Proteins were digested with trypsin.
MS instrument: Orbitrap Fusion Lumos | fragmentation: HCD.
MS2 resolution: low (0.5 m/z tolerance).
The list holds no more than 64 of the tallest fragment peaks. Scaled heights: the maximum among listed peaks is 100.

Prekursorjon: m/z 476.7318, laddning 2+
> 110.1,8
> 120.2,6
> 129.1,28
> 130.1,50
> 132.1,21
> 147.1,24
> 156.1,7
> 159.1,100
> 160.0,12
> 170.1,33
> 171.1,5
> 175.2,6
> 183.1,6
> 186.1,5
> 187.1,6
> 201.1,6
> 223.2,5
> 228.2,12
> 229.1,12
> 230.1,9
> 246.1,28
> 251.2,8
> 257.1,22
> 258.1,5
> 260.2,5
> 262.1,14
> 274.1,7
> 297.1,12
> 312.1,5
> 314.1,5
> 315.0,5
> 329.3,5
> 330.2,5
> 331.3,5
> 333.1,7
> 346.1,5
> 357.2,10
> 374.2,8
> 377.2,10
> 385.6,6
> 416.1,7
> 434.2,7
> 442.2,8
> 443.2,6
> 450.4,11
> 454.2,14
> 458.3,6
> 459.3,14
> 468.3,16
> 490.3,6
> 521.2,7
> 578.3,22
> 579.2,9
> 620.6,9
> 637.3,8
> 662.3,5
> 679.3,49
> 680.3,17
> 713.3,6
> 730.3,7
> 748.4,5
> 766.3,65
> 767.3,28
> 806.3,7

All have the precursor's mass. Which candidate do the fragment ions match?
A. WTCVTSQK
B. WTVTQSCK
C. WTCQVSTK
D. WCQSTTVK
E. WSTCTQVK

Candidate E: WSTCTQVK.

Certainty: very high
Annotation: y1-H2O (129.1); y1-NH3 (130.1); y1 (147.1); y2-H2O (228.2); y2-NH3 or y4-H2O++ (229.1); y2 or a2 (246.1); b2-NH3 (257.1); b2 (274.1); y3-NH3 or b3-H2O (357.2); y3 (374.2); y4-NH3 (458.3); y5 (578.3); b5 (579.2); y6-NH3 (662.3); y6 (679.3); y6 M+1 (680.3); y7-H2O (748.4); y7 (766.3); y7 M+1 (767.3); b7 (806.3)